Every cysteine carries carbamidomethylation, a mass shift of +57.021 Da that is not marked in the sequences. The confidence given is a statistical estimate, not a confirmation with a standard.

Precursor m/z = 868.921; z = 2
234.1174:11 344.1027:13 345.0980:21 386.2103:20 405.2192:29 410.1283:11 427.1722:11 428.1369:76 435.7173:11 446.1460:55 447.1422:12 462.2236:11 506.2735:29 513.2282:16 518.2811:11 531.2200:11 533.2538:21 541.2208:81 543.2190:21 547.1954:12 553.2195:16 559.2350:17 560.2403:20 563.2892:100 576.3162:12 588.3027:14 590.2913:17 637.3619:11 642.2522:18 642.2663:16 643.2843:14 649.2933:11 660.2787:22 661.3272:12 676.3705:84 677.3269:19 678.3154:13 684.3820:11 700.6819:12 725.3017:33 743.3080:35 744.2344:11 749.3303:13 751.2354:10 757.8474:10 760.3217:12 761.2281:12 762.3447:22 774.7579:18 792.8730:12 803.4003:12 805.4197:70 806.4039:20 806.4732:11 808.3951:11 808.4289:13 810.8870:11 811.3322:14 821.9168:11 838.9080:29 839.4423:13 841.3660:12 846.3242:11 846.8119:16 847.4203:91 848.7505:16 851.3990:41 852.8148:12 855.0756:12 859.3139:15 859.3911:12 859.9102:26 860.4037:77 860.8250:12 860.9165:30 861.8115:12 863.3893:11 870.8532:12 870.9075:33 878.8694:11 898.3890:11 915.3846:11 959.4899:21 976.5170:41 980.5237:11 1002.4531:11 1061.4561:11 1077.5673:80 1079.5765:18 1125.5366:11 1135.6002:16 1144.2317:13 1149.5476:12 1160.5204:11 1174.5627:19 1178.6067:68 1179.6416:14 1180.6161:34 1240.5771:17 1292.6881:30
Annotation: [(345.10, "b4"), (405.22, "y3"), (428.14, "b5-H2O"), (446.15, "b5"), (506.27, "y4"), (541.22, "b6-H2O"), (559.24, "b6"), (563.29, "y5"), (637.36, "y11-H2O++"), (642.27, "b7-H2O"), (660.28, "b7"), (676.37, "y6"), (743.31, "b8-H2O"), (805.42, "y7"), (859.91, "precursor-H2O++"), (860.40, "precursor-NH3++"), (915.38, "b9-NH3"), (959.49, "y8-NH3"), (976.52, "y8"), (1061.46, "b10"), (1077.57, "y9"), (1174.56, "b11"), (1178.61, "y10")]
ID: DGDGTITTK(carb)ELGTVMR
Certainty: 90%
Modifications: carbamylation on K9
Chemical formula: C70H121N21O28S
Theoretical neutral mass: 1735.8411 Da
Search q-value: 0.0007
Precursor neutral mass: 1735.827 Da
Residues the ladder does not order: D1-G4, V14-R16

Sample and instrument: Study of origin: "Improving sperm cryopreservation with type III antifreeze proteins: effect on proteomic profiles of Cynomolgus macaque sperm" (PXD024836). Sample conditions: organism: Macaca fascicularis; material: sperm. Enzyme: trypsin. Spectra were acquired on timsTOF Pro.